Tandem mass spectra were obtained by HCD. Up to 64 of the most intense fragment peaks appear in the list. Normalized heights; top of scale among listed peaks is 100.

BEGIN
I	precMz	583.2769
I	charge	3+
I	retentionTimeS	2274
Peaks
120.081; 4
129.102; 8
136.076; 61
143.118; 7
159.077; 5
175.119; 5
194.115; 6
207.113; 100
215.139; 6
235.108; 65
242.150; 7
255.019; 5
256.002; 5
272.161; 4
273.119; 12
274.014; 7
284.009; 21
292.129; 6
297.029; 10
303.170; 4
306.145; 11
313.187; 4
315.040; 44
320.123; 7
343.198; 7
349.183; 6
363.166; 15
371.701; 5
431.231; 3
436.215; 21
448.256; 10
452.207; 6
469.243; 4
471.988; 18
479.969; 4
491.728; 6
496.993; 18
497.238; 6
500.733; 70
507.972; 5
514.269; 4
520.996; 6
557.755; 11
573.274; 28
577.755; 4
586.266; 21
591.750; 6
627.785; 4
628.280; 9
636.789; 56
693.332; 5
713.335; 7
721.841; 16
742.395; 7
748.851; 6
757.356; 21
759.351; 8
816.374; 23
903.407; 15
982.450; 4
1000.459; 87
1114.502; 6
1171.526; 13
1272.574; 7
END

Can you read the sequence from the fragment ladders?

The precursor m/z of 583.2769 at charge 3+ translates to a neutral mass of 1746.809 Da.

y ladder from the C-terminus, baseline water + proton = 19.018:
y1 175.119: +156.101 = R
y3 349.183: +174.064 = tentatively S + S
y4 436.215: +87.032 = S
y5 573.274: +137.059 = H
y6 759.351: +186.077 = W
y7 816.374: +57.023 = G
y8 903.407: +87.033 = S
y9 1000.459: +97.052 = P
y10 1114.502: +114.043 = N
y11 1171.526: +57.024 = G
y12 1272.574: +101.048 = T
Final y -> MH+: 475.24 = a gap (residues unknown)

The b ladder begins at 1.007 (a proton) and is read from the N-terminus:
b2 235.108: +234.101 = perhaps A + Y, or F + S, or H + P (order unknown)
b3 306.145: +71.037 = A
b4 363.166: +57.021 = G

Between the cleavages of b 363.166 and y 1272.574, by the precursor mass: 113.08 = L/I

That gives [234.101 Da]AGLTGNPSGWHS[174.064 Da]R; these steps do not settle the rest. Each L may be isoleucine.

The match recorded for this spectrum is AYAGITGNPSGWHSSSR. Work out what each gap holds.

AY accounts for the 234.101 gap (calc. 234.100).
SS accounts for the 174.064 gap (calc. 174.064).
The peptide's calculated mass is 1746.807 Da.

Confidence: confident
Identified fragments: 207.11 a2; 1000.46 y9; 500.73 y9 2+; 235.11 b2; 136.08 immonium Y; 636.79 y12 2+; 573.27 y5; 816.37 y7; 586.27 y11 2+; 436.22 y4; 757.36 y15 2+; 721.84 y14 2+; 363.17 b4; 903.41 y8; 1171.53 y11; 273.12 TGN internal; 557.76 y10 2+; 306.15 b3; 628.28 y12-NH3 2+; 759.35 y6; 242.15 AGI internal; 713.34 y14-NH3 2+; 1272.57 y12; 343.20 AGIT internal; 452.21 y8 2+; 491.73 y9-H2O 2+; 349.18 y3; 292.13 YAG internal; 1114.50 y10; 748.85 y15-NH3 2+; 215.14 IT internal; 693.33 y13 2+; 159.08 TG internal; 175.12 y1; 272.16 GIT internal; 577.76 y11-NH3 2+; 982.45 y9-H2O; 627.79 y12-H2O 2+